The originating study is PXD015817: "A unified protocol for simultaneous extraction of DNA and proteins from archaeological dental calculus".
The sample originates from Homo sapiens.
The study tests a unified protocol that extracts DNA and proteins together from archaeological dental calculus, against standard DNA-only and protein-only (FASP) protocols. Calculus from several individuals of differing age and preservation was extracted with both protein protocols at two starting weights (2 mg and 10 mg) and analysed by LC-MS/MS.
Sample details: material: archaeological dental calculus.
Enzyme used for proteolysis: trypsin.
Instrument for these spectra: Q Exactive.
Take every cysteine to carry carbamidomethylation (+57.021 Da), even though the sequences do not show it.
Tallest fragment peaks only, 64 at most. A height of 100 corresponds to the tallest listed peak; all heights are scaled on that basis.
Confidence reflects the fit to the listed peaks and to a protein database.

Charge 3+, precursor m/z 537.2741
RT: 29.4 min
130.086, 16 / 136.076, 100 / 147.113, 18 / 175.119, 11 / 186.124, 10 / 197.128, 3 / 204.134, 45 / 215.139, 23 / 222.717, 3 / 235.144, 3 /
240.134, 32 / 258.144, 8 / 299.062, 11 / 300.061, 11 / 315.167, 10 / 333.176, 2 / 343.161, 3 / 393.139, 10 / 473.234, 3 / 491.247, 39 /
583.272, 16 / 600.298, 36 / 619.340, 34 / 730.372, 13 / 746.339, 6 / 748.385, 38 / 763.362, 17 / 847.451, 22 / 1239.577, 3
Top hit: KQ[Deamidated]INDYVEKGTQ[Deamidated]GK
How sure: good, 95%
Not ruled out: none close
PTMs: deamidation on Q2 and deamidation on Q12; Molecular formula: C69H112N18O26; Theoretical neutral mass: 1608.7995 Da; Error: +0.6 ppm; Bonds covered: 10 of 13; Source protein: Alpha-1-antitrypsin (SERPINA1, P01009); Position in protein: 179-192; Taxon: Homo sapiens; Measured neutral mass: 1608.800 Da; Order not shown by the fragments: K1-Q2, N4-D5, G10-T11
Ions assigned:
  130.086 y_1-17
  136.076 Y immonium
  147.113 y_1
  186.124 y_2-18
  204.134 y_2
  240.134 b_2-18
  258.144 b_2
  315.167 y_3-18
  333.176 y_3
  343.161 internal-IND
  393.139 internal-NDY
  473.234 y_5-18
  491.247 y_5
  583.272 b_5-17
  600.298 b_5
  619.340 y_6
  730.372 y_7-18
  746.339 b_6-17
  748.385 y_7
  763.362 b_6
  847.451 y_8
  1239.577 y_11